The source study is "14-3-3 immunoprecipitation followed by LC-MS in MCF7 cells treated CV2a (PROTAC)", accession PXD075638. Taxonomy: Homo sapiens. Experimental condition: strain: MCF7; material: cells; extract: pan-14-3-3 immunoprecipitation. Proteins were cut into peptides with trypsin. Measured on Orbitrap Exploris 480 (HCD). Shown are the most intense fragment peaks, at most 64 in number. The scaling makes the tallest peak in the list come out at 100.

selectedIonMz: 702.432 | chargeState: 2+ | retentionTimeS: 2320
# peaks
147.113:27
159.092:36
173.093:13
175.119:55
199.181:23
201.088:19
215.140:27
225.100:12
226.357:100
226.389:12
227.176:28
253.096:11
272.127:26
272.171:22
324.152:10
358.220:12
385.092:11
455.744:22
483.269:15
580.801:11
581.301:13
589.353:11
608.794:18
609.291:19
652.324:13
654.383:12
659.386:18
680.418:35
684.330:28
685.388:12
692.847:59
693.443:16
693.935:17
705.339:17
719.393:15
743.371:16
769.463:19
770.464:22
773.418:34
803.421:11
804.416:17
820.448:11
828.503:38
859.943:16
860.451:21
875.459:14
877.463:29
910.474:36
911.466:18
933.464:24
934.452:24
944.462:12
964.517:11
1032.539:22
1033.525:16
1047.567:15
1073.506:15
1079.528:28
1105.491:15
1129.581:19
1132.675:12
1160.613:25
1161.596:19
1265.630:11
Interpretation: ILLGLGTPRPNPR
Est. probability: 0.90
Not ruled out: none in contention
Mods: none | Chemical formula: C63H110N20O16 | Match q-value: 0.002 | Source protein: Tuberin (TSC2, P49815) | Location: 17-29 | Taxon: Homo sapiens
Fragment annotation: {"y1+": 175.119, "a2+": 199.181, "b2+": 227.176, "y2+": 272.171, "y4+": 483.269, "y11++": 589.353, "y6-NH3+": 719.393, "y7-NH3+": 820.448, "y8-NH3+": 877.463, "y10-NH3+": 1047.567, "b11+": 1132.675}